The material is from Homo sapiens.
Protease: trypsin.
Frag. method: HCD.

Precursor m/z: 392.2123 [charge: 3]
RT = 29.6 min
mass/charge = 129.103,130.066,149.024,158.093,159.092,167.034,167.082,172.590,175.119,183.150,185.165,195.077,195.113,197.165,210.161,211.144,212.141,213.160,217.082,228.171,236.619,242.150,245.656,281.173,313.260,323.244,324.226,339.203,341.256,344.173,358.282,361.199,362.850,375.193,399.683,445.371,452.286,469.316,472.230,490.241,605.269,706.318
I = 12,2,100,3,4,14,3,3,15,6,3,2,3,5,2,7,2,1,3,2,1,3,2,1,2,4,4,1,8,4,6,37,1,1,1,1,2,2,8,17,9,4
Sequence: KVIQTDEWR - 0.99
Elemental formula: C52H83N15O16
Mass error: +0.7 ppm
Share of listed intensity explained: 48%
Source protein: Methionine synthase (MTR, Q99707)
Residues: 659-667
Precursor neutral mass: 1173.615 Da
Annotation: 175.119 [y1] | 361.199 [y2] | 490.241 [y3] | 605.269 [y4] | 706.318 [y5] | 228.171 [b2] | 341.256 [b3] | 469.316 [b4] | 158.093 [y1-NH3] | 344.173 [y2-NH3] | 172.590 [y2-NH3++] | 472.230 [y3-H2O] | 236.619 [y3-H2O++] | 210.161 [b2-H2O] | 211.144 [b2-NH3] | 323.244 [b3-H2O] | 324.226 [b3-NH3] | 452.286 [b4-NH3] | 313.260 [a3] | 185.165 [int. VI-CO] | 213.160 [int. VI] | 217.082 [int. TD] | 242.150 [int. IQ] | 159.092 [imm W]